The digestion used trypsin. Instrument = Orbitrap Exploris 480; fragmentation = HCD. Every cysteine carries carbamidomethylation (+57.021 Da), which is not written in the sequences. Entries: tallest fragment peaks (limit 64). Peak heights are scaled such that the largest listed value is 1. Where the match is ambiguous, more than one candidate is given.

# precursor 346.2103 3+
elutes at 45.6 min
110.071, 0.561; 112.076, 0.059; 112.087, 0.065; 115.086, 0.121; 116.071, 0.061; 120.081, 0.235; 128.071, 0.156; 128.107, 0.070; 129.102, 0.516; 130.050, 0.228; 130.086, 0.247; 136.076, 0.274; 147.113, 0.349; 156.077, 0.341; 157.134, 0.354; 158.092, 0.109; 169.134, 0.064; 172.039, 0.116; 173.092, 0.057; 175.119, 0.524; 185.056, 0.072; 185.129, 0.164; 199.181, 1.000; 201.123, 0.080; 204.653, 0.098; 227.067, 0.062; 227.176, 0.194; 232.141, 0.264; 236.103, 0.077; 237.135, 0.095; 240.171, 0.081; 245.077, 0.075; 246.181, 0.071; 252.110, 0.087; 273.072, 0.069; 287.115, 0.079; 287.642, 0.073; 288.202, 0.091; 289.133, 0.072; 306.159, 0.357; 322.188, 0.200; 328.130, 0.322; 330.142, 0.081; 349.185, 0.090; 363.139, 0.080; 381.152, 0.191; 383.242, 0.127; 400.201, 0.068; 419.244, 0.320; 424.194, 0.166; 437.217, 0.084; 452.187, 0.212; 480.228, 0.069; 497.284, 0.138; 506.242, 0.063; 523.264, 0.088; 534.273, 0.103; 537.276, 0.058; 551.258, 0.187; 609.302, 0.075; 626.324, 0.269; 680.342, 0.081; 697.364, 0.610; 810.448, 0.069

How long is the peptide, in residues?
Residues: 9.

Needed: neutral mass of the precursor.
1035.609 Da, where the mass equals 3 times (m/z − 1.00728).

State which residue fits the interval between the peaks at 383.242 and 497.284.
Between the peaks lies a gap of 114.042, matching asparagine (N), for which the residue mass is 114.043.

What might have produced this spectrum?
LILAENHVK (very strong, 99%)

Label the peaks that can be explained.
m/z 110.07: imm H
m/z 129.10: y1-H2O
m/z 130.09: y1-NH3
m/z 147.11: y1
m/z 199.18: a2
m/z 227.18: b2
m/z 246.18: y2
m/z 349.19: y6^2
m/z 363.14: ENH-H2O internal
m/z 381.15: ENH internal
m/z 383.24: y3
m/z 452.19: AENH internal
m/z 497.28: y4
m/z 609.30: y5-NH3
m/z 626.32: y5
m/z 680.34: y6-NH3
m/z 697.36: y6
m/z 810.45: y7

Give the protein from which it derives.
Microvitellogenin-like (A0A8R2R0U4), residues 106 to 114.

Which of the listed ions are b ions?
b2.

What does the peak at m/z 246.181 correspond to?
For m/z 246.181, the assignment is y2: the last 2 residues (VK), charge 1+.